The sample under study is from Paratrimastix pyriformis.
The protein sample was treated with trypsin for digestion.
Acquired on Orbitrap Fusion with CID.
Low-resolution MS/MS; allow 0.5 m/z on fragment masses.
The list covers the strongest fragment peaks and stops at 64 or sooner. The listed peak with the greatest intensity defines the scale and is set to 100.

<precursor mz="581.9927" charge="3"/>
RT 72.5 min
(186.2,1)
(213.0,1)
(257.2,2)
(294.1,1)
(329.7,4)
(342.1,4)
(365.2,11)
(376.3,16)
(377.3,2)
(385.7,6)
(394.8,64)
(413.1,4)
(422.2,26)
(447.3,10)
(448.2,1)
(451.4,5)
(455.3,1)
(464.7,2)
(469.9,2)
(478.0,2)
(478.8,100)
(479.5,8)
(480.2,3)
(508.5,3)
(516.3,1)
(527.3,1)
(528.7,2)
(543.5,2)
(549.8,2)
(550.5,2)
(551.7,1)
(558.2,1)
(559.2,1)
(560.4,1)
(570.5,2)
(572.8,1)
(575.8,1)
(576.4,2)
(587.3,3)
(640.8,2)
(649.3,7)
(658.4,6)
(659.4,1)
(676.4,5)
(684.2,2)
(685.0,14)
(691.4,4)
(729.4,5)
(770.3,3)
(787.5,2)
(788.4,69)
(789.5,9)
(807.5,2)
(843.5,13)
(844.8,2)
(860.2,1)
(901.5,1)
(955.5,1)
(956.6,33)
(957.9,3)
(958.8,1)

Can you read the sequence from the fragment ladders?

The precursor appears at m/z 581.9927 with charge 3+; its neutral mass is 1742.956 Da.

y ladder (C-terminus first), start = water + proton (19.018):
y1 376.3: +357.3 = K(+229.16)
y2 447.3: +71.0 = A
y3 576.4: +129.1 = E
y4 691.4: +115.0 = D
y5 788.4: +97.0 = P
y6 901.5: +113.1 = L/I
Subtracting the last y ion from MH+: 842.5 = residues left unassigned

b ions in order from the N-terminus, measured from a proton (1.007):
b(n) 587.3: +586.3 = possibly K(+229.16), after taking off the terminal +229.16
b(n) 658.4: +71.1 = A
b(n) 729.4: +71.0 = A
b(n) 843.5: +114.1 = N
b(n) 956.6: +113.1 = L/I

Together the steps give <586.3>AANLPDEAK(+229.16), with each open stretch written as its mass. Read L as L or I.

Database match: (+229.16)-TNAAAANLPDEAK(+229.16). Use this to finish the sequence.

586.3 Da is (+229.16)-TNAA, whose residues add up to 586.328.
Its calculated mass is 1742.957 Da, and the precursor gives 1742.956.

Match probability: 99%
Peaks accounted for:
y1: 376.3
y2: 447.3
y3: 576.4
y4: 691.4
y5: 788.4
y5^2+: 394.8
y6: 901.5
y6^2+: 451.4
y7^2+: 508.5
b4: 587.3
b5: 658.4
b6: 729.4
b6^2+: 365.2
b7: 843.5
b7^2+: 422.2
b8: 956.6
b8^2+: 478.8
b11^2+: 649.3
b12^2+: 685.0
b8-H2O^2+: 469.9
y1 13C: 377.3
y2 13C: 448.2
b5 13C: 659.4
y5 13C: 789.5